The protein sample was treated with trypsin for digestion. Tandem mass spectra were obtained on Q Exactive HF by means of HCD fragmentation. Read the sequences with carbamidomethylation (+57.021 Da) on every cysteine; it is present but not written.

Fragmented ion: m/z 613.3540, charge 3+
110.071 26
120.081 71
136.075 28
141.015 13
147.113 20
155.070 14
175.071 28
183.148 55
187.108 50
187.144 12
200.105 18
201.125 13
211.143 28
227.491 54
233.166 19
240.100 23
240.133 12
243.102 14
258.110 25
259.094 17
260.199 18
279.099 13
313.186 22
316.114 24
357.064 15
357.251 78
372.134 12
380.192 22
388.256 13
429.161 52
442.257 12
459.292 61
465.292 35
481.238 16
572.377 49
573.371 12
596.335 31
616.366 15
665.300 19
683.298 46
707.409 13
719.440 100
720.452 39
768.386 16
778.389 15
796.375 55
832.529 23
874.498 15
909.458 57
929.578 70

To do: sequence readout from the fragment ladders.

Taking the precursor at m/z 613.3540 with its charge of 3+, we get a neutral mass of 1837.040 Da.

y series from the C-terminal end, starting value H2O + H+ (19.018):
y1 147.113: +128.095 = K
y2 260.199: +113.086 = L/I
y3 388.256: +128.057 = Q
y4 459.292: +71.036 = A
y5 572.377: +113.085 = L/I
y6 719.440: +147.063 = F
y7 832.529: +113.089 = L/I
y8 929.578: +97.049 = P
Remaining mass between the last y ion and MH+: 908.47 = a gap (residues unknown)

We read the b series from the N-terminus, starting from a proton (1.007):
b 683.298: +682.291 = a gap (residues unknown)
b 796.375: +113.077 = L/I
b 909.458: +113.083 = L/I

From these steps alone: [gap 682.291]LLPLFLAQLK. L stands for leucine or isoleucine, which have the same mass.

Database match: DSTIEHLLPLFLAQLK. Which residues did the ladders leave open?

682.291 Da is DSTIEH, whose residues add up to 682.292.
Whole peptide: calculated 1837.035 Da, measured 1837.040.

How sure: 99%
Peak labels: 147.113 [y(1)], 260.199 [y(2)], 388.256 [y(3)], 459.292 [y(4)], 572.377 [y(5)], 719.440 [y(6)], 832.529 [y(7)], 929.578 [y(8)], 465.292 [y(8)++], 683.298 [b(6)], 796.375 [b(7)], 909.458 [b(8)], 175.071 [a(2)], 768.386 [a(7)], 183.148 [internal LP-CO], 200.105 [internal AQ], 211.143 [internal LP], 313.186 [internal LAQ], 380.192 [internal IEH], 481.238 [internal TIEH], 110.071 [Imm-H], 120.081 [Imm-F]